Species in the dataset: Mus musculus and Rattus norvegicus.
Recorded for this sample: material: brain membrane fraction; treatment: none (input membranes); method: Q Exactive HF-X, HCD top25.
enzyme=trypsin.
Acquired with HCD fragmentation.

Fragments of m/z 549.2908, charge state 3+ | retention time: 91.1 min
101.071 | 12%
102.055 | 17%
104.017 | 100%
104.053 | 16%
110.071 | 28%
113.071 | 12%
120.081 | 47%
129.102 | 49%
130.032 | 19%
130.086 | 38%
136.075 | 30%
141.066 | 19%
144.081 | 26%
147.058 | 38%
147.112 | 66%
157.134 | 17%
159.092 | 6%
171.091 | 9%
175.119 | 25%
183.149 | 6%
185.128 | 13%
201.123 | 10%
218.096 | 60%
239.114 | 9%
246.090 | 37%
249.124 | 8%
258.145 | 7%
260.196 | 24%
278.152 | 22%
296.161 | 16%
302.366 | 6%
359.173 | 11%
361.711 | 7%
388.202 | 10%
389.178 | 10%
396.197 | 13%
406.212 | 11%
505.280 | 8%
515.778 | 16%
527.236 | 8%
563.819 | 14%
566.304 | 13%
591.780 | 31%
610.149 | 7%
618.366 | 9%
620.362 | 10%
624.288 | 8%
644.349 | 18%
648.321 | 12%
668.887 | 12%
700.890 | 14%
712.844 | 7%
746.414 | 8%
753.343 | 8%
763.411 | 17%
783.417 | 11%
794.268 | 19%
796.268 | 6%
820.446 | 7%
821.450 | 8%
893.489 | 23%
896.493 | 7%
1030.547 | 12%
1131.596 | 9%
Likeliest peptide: C[Propionamide]AIGVTHFQLVQMK [75%]
Observed mass: 1644.851 Da
What each peak is: y1 147.112; a2 218.096; y1-H2O 129.102; F immonium 120.081; y1-NH3 130.086; a1 147.058; b2 246.090; H immonium 110.071; y7 893.489; y2 278.152; y11^2 644.349; int AI-CO 157.134; M immonium 104.053; y8^2 515.778; y12^2 700.890; y9^2 566.304; int AI 185.128; y8 1030.547; Q immonium 101.071; y3 406.212; b3 359.173; y3-H2O 388.202; int VT 201.123; int TH 239.114; y5 618.366; y9 1131.596; y4 505.280; y6 746.414; int GVT 258.145